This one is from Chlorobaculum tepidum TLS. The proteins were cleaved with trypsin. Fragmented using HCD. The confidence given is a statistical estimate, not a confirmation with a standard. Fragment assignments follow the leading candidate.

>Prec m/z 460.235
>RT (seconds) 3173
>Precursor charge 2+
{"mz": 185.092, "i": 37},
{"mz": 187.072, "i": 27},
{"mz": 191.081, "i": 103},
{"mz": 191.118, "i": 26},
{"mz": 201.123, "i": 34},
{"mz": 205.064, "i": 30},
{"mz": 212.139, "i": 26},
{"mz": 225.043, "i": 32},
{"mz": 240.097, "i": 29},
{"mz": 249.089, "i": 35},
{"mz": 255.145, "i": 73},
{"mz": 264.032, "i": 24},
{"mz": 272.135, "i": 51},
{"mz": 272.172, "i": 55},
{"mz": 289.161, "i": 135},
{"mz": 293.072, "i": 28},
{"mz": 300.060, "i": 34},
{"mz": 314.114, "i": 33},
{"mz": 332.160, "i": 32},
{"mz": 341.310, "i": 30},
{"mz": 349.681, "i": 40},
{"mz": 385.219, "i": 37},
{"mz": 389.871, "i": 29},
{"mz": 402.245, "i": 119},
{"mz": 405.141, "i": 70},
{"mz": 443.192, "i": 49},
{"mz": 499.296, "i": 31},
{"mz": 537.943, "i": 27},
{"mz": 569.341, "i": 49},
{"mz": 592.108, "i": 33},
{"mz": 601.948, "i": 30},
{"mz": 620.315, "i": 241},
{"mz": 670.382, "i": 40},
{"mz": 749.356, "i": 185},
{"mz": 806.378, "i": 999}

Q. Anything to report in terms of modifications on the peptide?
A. Yes, it has dioxidation on W4.

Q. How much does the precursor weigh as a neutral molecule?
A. 918.455 Da, calculated as (m/z − 1.00728) × 2.

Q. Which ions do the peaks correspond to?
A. 289.161 y2; 402.245 y3; 620.315 y4; 749.356 y5; 806.378 y6; 272.135 y2-NH3; 385.219 y3-NH3; 187.072 internal GE; 332.160 internal W(+31.99)I; 405.141 internal GEW(+31.99)

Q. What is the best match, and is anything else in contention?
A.
1) IGEW(+31.99)INR [good, 90%]

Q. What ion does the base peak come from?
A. Peak at m/z 806.378, assigned y6: the last 6 residues (GEWINR), charge 1+.

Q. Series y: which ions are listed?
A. y2, y3, y4, y5 and y6.

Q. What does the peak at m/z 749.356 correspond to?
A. Identity of m/z 749.356: y5 - the last 5 residues (EWINR), charge 1+.

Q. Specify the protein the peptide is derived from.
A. Sulfite reductase, dissimilatory-type, beta subunit (dsrB-1, Q8KE39), residues 316 to 322.